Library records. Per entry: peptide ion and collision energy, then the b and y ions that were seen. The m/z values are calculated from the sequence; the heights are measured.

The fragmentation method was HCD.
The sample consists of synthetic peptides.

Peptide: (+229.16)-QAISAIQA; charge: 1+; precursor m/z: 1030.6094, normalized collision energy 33
218.114 3 y2
331.198 1 y3
358.229 45 b1
429.266 87 b2
542.350 79 b3
629.382 71 b4
700.419 100 b5
813.503 67 b6
941.562 27 b7

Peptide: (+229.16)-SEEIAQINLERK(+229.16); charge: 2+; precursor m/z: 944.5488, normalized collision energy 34
317.202 28 b1
376.276 58 y1
446.245 49 b2
532.377 49 y2
565.348 5 y7 2+
575.287 100 b3
600.867 8 y8 2+
657.409 18 y9 2+
661.419 9 y3
688.371 54 b4
721.930 23 y10 2+
756.915 21 b11 2+
759.409 36 b5
774.503 9 y4
786.451 5 y11 2+
887.467 48 b6
888.546 32 y5
1000.551 23 b7
1001.630 23 y6
1114.594 12 b8
1129.689 24 y7
1200.726 44 y8
1227.678 6 b9
1313.810 22 y9
1356.721 12 b10
1442.853 16 y10
1512.822 8 b11

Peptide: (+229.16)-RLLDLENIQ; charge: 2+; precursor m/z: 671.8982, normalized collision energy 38
147.076 35 y1
260.160 11 y2
364.237 48 b4 2+
386.271 4 b1
420.779 5 b5 2+
485.300 40 b6 2+
499.355 2 b2
542.322 100 b7 2+
598.864 12 b8 2+
612.439 3 b3
727.466 20 b4
840.550 4 b5
969.593 13 b6
1083.636 37 b7
1196.720 2 b8

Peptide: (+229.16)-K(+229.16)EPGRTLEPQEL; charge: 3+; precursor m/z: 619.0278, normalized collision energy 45
132.102 93 y1
261.145 3 y2
294.218 37 b1 2+
358.739 100 b2 2+
389.203 4 y3
407.265 7 b3 2+
435.776 28 b4 2+
486.256 12 y4
513.827 32 b5 2+
564.351 22 b6 2+
587.428 28 b1
620.893 24 b7 2+
685.414 87 b8 2+
716.471 44 b2
733.940 15 b9 2+
797.969 9 b10 2+
870.545 4 b4
1139.605 15 y10

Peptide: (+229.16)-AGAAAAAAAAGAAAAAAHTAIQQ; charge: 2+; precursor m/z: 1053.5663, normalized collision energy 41
147.076 22 y1
301.207 22 b1
358.229 32 b2
429.266 68 b3
500.303 68 b4
571.340 78 b5
626.326 16 y14 2+
642.377 100 b6
697.363 17 y6
713.414 96 b7
773.918 11 b18 2+
784.451 92 b8
824.442 8 b19 2+
855.489 71 b9
926.526 46 b10
983.547 42 b11
1054.584 25 b12
1125.621 28 b13
1196.658 33 b14
1267.696 17 b15
1338.733 14 b16
1409.770 13 b17

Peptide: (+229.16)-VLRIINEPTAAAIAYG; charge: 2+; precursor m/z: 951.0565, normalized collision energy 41
239.103 13 y2
310.140 2 y3
329.239 6 b1
442.323 3 b2
582.869 18 b8 2+
598.424 4 b3
633.393 64 b9 2+
668.911 100 b10 2+
704.430 95 b11 2+
711.508 1 b4
739.948 35 b12 2+
796.490 1 b13 2+
824.592 2 b5
938.635 5 b6
1067.677 11 b7
1265.778 3 b9
1336.815 2 b10
1407.852 4 b11
1478.889 5 b12

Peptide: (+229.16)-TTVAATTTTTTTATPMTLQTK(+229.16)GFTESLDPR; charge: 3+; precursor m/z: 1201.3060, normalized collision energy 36
175.119 11 y1
272.172 100 y2
331.218 4 b1
432.266 6 b2
531.334 10 b3
587.315 1 y5
602.371 13 b4
673.408 11 b5
774.456 8 b6
875.504 5 b7
976.551 4 b8
1021.495 2 y9
1025.546 2 y16 2+
1077.599 3 b9
1178.647 2 b10
1279.694 1 b11
1319.722 2 b22 2+
1380.742 1 b12
1451.779 2 b13
1479.800 1 y11
1552.827 4 b14
1665.873 2 b28 2+

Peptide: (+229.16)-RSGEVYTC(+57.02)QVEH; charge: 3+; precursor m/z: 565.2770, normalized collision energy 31
156.077 100 y1
237.155 1 b2 2+
285.119 21 y2
330.187 9 b4 2+
379.722 3 b5 2+
384.188 5 y3
387.166 2 y6 2+
461.253 8 b6 2+
468.698 2 y7 2+
511.777 13 b7 2+
591.792 19 b8 2+
655.822 86 b9 2+
659.367 2 b4
672.277 4 y5
705.356 45 b10 2+
758.436 2 b5
769.877 91 b11 2+
773.325 4 y6
921.499 2 b6
936.388 2 y7
1182.578 1 b8
1310.636 2 b9

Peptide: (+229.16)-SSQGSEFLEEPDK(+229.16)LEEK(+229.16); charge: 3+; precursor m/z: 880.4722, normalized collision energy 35
317.202 34 b1
376.276 48 y1
404.234 26 b2
505.318 32 y2
532.293 28 b3
552.855 100 y5 2+
589.314 16 b4
610.369 5 y6 2+
634.361 30 y3
658.895 84 y7 2+
676.346 26 b5
723.416 14 y8 2+
747.445 32 y4
787.938 7 y9 2+
805.389 91 b6
844.480 9 y10 2+
946.986 8 b13 2+
952.457 59 b7
1054.562 13 y14 2+
1065.541 40 b8
1104.703 14 y5
1132.570 9 b16 2+
1194.584 40 b9
1219.730 8 y6
1316.783 39 y7
1323.627 45 b10
1445.825 8 y8
1535.706 27 b12
1574.868 10 y9

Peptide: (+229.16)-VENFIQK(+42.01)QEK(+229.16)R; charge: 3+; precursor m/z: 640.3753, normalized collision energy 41
175.119 73 y1
266.692 14 y2 2+
329.239 45 b1
331.213 9 y3 2+
458.281 46 b2
480.295 8 y5 2+
544.325 20 y6 2+
572.324 100 b3
719.393 84 b4
731.422 15 y9 2+
789.478 15 y4
795.944 17 y10 2+
832.477 29 b5
873.004 17 b10 2+
959.584 15 y5
960.535 30 b6
1087.642 17 y6
1200.726 10 y7

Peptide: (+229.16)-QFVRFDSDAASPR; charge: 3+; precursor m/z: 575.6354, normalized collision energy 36
120.081 20 F immonium
175.119 23 y1
272.172 14 y2
358.229 22 b1
359.204 10 y3
380.737 24 b4 2+
430.241 14 y4
501.278 92 y5
505.297 34 b2
511.785 100 b6 2+
555.301 7 b7 2+
604.366 18 b3
610.805 4 y11 2+
612.814 98 b8 2+
616.305 15 y6
648.333 27 b9 2+
683.851 39 b10 2+
684.339 37 y12 2+
703.337 57 y7
727.367 40 b11 2+
775.894 8 b12 2+
818.364 16 y8
965.432 16 y9